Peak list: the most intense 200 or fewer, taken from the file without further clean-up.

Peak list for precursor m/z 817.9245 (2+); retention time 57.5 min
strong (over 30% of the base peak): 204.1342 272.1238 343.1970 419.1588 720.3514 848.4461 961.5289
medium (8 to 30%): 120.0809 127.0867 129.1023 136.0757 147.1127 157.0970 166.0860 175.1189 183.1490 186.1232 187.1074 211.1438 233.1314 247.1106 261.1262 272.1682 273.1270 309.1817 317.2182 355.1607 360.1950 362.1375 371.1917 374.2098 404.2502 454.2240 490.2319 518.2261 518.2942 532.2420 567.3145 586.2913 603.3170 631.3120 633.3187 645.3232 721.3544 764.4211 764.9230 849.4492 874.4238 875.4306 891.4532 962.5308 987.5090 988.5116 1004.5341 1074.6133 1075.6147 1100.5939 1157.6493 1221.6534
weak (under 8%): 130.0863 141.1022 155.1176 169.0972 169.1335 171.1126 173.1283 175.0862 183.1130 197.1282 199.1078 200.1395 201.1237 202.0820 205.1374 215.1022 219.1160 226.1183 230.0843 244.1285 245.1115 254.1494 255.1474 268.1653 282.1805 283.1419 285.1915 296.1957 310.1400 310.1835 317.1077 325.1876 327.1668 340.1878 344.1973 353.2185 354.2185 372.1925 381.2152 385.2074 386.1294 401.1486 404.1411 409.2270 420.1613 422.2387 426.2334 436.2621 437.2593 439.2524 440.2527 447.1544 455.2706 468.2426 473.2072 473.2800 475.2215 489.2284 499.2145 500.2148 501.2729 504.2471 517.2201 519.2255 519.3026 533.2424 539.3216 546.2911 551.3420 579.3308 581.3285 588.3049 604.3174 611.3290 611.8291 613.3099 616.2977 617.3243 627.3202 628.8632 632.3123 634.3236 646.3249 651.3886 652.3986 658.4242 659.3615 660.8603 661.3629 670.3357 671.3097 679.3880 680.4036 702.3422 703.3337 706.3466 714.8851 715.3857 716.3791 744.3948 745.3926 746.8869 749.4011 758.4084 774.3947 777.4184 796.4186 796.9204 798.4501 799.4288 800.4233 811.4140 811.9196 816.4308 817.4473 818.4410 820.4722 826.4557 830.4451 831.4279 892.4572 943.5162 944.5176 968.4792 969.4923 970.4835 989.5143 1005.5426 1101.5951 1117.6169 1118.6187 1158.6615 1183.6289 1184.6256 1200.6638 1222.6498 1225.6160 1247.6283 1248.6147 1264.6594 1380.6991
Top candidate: VGDVM[+15.9949]ILK[+43.0058]SDNSLGK (confidence 0.90)
Molecular formula: C68H119N19O25S | Mass error: -0.0 ppm | Intensity explained: 54% | Cleavages seen: 13 of 14 | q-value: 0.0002 | Protein: Elongation factor 1 alpha long form (PTSG_02256, F2U1N5) | Precursor neutral mass: 1633.834 Da | Stretches of unproven order: V1-G2
Peak identities: 272.12 is b3; 720.35 is y7; 204.13 is y2; 343.20 is a4; 419.16 is int(GDVM[+15.9949]); 129.10 is a2; 874.42 is y8-NH3; 247.11 is int(VM[+15.9949]); 987.51 is y9-NH3; 518.29 is y5; 518.23 is b5; 187.11 is y2-NH3; 317.22 is y3; 721.35 is y7 isotope; 233.13 is int(M[+15.9949]I-CO); 1100.59 is y10-NH3; 631.31 is b6; 404.25 is y4; 147.11 is y1; 633.32 is y6; 360.20 is int(VM[+15.9949]I); 567.31 is b6-CH4SO; 362.14 is int(DVM[+15.9949]); 371.19 is b4; 1004.53 is y9; 891.45 is y8; 186.12 is y2-H2O; 261.13 is int(M[+15.9949]I); 988.51 is y9-NH3 isotope; 273.13 is b3 isotope; 374.21 is int(M[+15.9949]IL); 490.23 is a5; 157.10 is b2; 875.43 is y8-NH3 isotope; 603.32 is a6; 130.09 is y1-NH3; 1101.60 is y10-NH3 isotope; 1117.62 is y10; 171.11 is int(LG); 404.14 is int(SDNS); 473.28 is int(VM[+15.9949]IL); 183.11 is int(SL-H2O); 744.39 is b7; 244.13 is a3; 500.21 is b5-H2O; 1247.63 is y11-NH3; 1005.54 is y9 isotope; 201.12 is int(SL); 420.16 is int(GDVM[+15.9949]) isotope; 702.34 is y7-H2O; 215.10 is int(DV); 1200.66 is y11-CH4SO; 1118.62 is y10 isotope; 892.46 is y8 isotope; 519.30 is y5 isotope; 475.22 is int(DVM[+15.9949]I); 519.23 is b5 isotope; 344.20 is a4 isotope; 634.32 is y6 isotope; 285.19 is int(LK[+43.0058]); 632.31 is b6 isotope; 173.13 is int(SL-CO); 604.32 is a6 isotope; 317.11 is int(SDN); 989.51 is y9-NH3 2nd isotope; 202.08 is int(NS); 1264.66 is y11; 219.12 is int(VM[+15.9949]-CO); 205.14 is y2 isotope; 372.19 is b4 isotope; 616.30 is b11++; 745.39 is b7 isotope

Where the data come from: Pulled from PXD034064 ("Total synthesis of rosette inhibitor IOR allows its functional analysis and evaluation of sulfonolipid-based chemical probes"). Digestion protease: trypsin.